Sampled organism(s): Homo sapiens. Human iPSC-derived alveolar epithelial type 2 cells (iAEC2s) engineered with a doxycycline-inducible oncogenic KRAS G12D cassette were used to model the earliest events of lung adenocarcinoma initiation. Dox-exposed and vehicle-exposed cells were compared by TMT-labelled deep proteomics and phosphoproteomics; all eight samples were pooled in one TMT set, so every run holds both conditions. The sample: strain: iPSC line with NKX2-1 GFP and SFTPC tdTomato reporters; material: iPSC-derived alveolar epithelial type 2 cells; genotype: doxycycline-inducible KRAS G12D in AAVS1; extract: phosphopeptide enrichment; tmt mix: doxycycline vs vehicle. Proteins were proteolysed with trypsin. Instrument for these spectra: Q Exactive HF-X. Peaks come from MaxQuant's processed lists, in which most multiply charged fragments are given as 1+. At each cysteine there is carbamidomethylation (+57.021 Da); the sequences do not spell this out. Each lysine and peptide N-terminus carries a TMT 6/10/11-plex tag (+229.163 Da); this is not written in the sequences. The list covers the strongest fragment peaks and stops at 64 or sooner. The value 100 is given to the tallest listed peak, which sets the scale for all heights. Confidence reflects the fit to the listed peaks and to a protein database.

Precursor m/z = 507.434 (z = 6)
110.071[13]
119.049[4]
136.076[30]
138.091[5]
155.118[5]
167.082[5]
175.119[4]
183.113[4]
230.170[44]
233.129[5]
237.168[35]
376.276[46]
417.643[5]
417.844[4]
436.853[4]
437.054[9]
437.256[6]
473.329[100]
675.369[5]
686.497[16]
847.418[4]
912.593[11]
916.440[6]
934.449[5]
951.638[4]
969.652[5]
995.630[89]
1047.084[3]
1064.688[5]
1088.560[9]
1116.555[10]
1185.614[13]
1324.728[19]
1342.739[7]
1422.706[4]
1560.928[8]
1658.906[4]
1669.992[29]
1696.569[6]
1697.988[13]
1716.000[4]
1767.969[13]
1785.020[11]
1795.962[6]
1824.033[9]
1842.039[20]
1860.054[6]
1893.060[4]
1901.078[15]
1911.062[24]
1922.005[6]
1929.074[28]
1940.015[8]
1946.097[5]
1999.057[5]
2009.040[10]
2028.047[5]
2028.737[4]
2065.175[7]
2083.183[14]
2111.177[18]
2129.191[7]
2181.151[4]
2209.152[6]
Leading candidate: VKPET(+79.97)PPRQSHSGSIS(+79.97)PYPK (confidence 0.50); alternatively VKPET(+79.97)PPRQSHSGSISPY(+79.97)PK (confidence 0.15); alternatively VKPET(+79.97)PPRQSHSGS(+79.97)ISPYPK (confidence 0.10); alternatively VKPET(+79.97)PPRQSHS(+79.97)GSISPYPK (confidence 0.05); alternatively anything else (confidence 0.20)
The doubt is over which residue is modified.
Fragment assignments, assuming the first:
* 110.071 = immonium H
* 136.076 = immonium Y
* 230.170 = intact tag
* 237.168 = y2^2
* 376.276 = y1
* 473.329 = y2
* 686.497 = b2
* 912.593 = b4
* 995.630 = b5-H3PO4
* 1560.928 = b10-H3PO4
* 1658.906 = b10
* 1697.988 = b11-H3PO4
* 1767.969 = a11
* 1785.020 = b12-H3PO4
* 1795.962 = b11
* 1842.039 = b13-H3PO4
* 1922.005 = b13-H2O
* 1929.074 = b14-H3PO4
* 1940.015 = b13
* 2009.040 = b14-H2O
* 2209.152 = b16-H3PO4